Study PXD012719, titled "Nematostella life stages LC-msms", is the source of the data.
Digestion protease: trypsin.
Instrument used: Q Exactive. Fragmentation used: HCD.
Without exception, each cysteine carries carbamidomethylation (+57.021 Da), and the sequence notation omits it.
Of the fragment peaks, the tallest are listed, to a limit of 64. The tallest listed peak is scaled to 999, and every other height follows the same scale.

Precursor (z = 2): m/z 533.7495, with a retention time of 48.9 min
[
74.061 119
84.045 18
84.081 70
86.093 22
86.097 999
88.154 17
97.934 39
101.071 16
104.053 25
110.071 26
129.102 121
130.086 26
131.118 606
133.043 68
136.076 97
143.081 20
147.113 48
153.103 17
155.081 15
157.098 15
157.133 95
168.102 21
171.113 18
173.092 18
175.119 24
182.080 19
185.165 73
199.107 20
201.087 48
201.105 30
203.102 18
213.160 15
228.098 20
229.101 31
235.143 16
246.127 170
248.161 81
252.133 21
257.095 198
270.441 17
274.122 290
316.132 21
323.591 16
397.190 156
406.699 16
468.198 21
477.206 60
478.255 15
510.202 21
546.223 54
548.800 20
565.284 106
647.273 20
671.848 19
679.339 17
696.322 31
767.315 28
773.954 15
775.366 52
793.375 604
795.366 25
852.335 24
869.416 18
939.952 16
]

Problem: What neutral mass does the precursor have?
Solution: 1065.484 Da, obtained as 2 × (m/z − 1.00728).

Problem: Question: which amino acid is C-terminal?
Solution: K, that is, lysine.

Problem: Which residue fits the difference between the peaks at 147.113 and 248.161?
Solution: The match is threonine (T): gap 101.048, residue mass 101.048.

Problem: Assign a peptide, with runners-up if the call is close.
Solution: ICPMSTETK
Est. probability: 99%
Close rivals: n/a

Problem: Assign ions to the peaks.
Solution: [(147.113, "y1"), (248.161, "y2"), (478.255, "y4"), (565.284, "y5"), (696.322, "y6"), (793.375, "y7"), (397.190, "y7++"), (477.206, "y8++"), (274.122, "b2"), (129.102, "y1-H2O"), (130.086, "y1-NH3"), (775.366, "y7-H2O"), (468.198, "y8-H2O++"), (246.127, "a2"), (201.105, "internal PM-CO"), (229.101, "internal PM"), (316.132, "internal PMS"), (546.223, "internal PMSTE"), (647.273, "internal PMSTET"), (74.061, "imm T"), (84.045, "imm E-H2O"), (84.081, "imm K-NH3"), (86.097, "imm L/I"), (104.053, "imm M"), (133.043, "imm C(cam)")]